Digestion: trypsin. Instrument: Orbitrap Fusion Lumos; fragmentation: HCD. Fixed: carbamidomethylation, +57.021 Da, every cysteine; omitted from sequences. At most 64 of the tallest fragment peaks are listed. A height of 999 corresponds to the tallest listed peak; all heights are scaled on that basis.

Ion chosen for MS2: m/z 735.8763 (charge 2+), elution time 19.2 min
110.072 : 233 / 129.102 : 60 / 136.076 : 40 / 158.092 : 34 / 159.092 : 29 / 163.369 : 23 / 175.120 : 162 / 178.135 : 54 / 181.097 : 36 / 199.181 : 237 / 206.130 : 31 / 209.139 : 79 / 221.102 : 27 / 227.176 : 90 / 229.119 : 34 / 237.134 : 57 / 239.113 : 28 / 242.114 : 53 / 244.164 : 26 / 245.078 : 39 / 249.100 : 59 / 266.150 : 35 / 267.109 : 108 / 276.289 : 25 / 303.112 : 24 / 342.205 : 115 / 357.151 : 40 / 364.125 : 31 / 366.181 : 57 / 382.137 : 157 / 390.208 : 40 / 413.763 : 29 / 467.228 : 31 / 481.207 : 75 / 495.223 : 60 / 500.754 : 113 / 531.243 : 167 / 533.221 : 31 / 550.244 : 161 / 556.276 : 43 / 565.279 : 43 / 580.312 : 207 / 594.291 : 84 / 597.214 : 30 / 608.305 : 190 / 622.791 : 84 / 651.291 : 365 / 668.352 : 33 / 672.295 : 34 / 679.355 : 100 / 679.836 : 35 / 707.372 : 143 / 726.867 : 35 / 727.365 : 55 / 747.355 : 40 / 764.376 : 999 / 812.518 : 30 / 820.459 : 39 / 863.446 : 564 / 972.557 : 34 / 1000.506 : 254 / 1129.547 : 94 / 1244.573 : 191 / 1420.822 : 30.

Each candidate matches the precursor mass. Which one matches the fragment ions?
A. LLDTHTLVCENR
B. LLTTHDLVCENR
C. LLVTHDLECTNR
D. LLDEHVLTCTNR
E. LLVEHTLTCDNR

LLDEHVLTCTNR, labeled D. The b and y ions that match come to 8 for A, 4 for B, 6 for C, 17 for D and 4 for E.

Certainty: strong, 90%
Interpreted peaks: {"y1": 175.120, "y3": 390.208, "y4": 550.244, "y5": 651.291, "y6": 764.376, "y7": 863.446, "y8": 1000.506, "y8^2": 500.754, "y9": 1129.547, "y9^2": 565.279, "y10": 1244.573, "y10^2": 622.791, "b2": 227.176, "b3": 342.205, "b5": 608.305, "b6": 707.372, "b7": 820.459, "y1-NH3": 158.092, "y4-NH3": 533.221, "y6-NH3": 747.355, "y9-H2O^2": 556.276, "a2": 199.181, "a5": 580.312, "p-H2O^2": 726.867, "p-NH3^2": 727.365, "internal HV-CO": 209.139, "internal LD": 229.119, "internal HV": 237.134, "internal EH-CO": 239.113, "internal DE": 245.078, "internal EH-H2O": 249.100, "internal EH": 267.109, "internal DEH-H2O": 364.125, "internal EHV": 366.181, "internal DEH": 382.137, "internal DEHV": 481.207, "internal LDEH": 495.223, "imm(H)": 110.072}